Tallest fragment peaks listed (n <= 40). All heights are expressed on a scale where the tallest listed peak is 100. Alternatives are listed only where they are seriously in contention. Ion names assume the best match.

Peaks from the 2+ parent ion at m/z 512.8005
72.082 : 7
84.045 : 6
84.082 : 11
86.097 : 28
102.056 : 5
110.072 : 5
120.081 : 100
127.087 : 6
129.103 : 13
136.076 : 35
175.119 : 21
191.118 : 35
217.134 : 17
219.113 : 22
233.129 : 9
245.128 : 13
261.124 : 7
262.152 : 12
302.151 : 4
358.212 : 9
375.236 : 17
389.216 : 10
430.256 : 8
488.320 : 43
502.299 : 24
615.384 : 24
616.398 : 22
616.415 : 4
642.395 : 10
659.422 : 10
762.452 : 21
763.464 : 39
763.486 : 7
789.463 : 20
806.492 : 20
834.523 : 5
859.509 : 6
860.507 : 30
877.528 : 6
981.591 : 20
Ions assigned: 86.097 imm(L/I), 120.081 imm(F), 175.119 y1, 191.118 a2, 219.113 b2, 245.128 y2-NH3, 262.152 y2, 358.212 y3-NH3, 375.236 y3, 488.320 y4, 642.395 y5-NH3, 659.422 y5, 789.463 y6-NH3, 806.492 y6, 860.507 y7-NH3, 877.528 y7
Proposed sequence: FAFK[+43.0058]ILSR
P(correct): 90%
Mods: carbamylation on K4; Monoisotopic mass: 1023.5866 Da; Cleavages seen: 7 of 7; Precursor neutral mass: 1023.586 Da; Order not fixed by the main ion series: none

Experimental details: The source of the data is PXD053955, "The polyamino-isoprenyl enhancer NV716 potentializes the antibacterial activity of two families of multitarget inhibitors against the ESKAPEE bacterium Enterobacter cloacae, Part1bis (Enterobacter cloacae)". Sample source (organism): Enterobacter cloacae. The study tests whether the membrane-permeabilizing enhancer NV716 lets oxadiazolone (OX) and cyclipostin/cyclophostin (CyC) inhibitors act on Enterobacter cloacae. It identifies their protein targets by click-chemistry activity-based protein profiling. Cultures were treated with alkyne probes iBPyneOX or CyC32yne plus NV716, or DMSO plus NV716 as the control. Biotin-clicked proteins were enriched on streptavidin and compared by label-free quantification. The sample: strain: ATCC 23355; material: cell lysate; extract: streptavidin enrichment of click-labelled proteins. The proteins had been digested by trypsin. Which instrument? Q Exactive Plus. Charge deconvolution was applied to those fragments whose charge was readable.